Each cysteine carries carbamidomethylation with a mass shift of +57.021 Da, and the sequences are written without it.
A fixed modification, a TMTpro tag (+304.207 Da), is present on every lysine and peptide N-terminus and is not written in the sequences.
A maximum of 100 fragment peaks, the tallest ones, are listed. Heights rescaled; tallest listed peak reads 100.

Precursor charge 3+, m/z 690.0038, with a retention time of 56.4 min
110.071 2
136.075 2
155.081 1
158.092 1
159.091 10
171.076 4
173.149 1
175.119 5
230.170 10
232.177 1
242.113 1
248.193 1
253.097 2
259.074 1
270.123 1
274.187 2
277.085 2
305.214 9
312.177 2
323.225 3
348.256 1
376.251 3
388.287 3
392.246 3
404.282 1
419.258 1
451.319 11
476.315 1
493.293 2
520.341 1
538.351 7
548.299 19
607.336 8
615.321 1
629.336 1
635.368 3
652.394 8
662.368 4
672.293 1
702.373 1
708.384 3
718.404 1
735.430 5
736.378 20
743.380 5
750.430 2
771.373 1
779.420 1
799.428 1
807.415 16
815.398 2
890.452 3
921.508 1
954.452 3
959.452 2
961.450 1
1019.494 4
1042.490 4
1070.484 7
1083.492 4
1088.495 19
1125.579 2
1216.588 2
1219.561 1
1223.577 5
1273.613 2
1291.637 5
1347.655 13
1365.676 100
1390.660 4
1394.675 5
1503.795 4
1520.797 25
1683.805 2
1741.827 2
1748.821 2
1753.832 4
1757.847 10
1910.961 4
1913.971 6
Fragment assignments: imm. W (159.09); tag ion (305.21); b1 (392.25); y1 (451.32); b2 (493.29); y2-H2O (520.34); y2 (538.35); b3 (607.34); y3-NH3 (635.37); y3 (652.39); a4 (708.38); y4-CH4SO (735.43); b4 (736.38); a5 (779.42); y4 (799.43); b5 (807.42); b6-CH4SO (890.45); y5-CH4SO (921.51); b6 (954.45); b7-CH4SO (1019.49); b7 (1083.49)
Proposed peptide: STNEAM(ox)EWM(ox)NSK - 99%
Mods: oxidation on M6 and oxidation on M9
Calculated mass: 2066.9898 Da
Cleavages seen: 11 of 11
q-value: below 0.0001
Protein match: Heat shock 70 kDa protein 4 (Hspa4, Q61316)
Taxon: Mus musculus
Residues whose order the peaks leave open: none

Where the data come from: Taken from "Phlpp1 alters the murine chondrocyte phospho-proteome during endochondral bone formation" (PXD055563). The origin of the sample is Mus musculus. Experimental condition: material: chondrocytes; extract: total protein (unenriched); fraction: 09. Proteolysis was carried out with trypsin. These spectra were measured on Orbitrap Fusion Lumos.